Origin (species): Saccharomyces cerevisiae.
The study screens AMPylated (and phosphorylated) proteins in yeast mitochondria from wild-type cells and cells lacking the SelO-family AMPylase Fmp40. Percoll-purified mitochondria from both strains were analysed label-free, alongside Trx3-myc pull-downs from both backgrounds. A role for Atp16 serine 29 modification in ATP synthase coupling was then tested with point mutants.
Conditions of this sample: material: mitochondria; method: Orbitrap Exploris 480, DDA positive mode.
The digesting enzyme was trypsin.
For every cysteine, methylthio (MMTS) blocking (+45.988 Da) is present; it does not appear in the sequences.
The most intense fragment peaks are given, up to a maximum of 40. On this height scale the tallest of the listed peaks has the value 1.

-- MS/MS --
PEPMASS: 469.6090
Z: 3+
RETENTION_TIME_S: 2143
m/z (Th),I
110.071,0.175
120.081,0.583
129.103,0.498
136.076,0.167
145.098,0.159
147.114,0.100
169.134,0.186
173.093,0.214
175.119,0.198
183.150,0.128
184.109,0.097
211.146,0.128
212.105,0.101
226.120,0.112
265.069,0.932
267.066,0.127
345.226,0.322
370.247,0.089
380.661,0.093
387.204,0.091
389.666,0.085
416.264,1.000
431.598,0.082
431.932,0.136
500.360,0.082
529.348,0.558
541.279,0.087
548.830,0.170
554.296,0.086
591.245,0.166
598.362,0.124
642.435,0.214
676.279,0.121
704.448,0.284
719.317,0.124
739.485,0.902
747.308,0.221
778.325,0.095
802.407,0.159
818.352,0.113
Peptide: NPVDNKPLIAGLR
P(correct): 99%
Molecular formula: C62H107N19O18; Precursor error: +0.7 ppm; Explained intensity: 45%; Bond coverage: 9 of 12; Protein: Coenzyme Q-binding protein COQ10, mitochondrial (COQ10, Q08058); Taxon: Saccharomyces cerevisiae; Observed mass: 1405.805 Da
Interpreted peaks:
ion	m/z
y1	175.12
y3	345.23
y4	416.26
y5	529.35
y6	642.44
y7	739.49
y7++	370.25
y10++	548.83
y11++	598.36
y12+++	431.60
b2	212.11
a2	184.11
internal-PL-CO	183.15
internal-PL	211.15
internal-PVDNK	554.30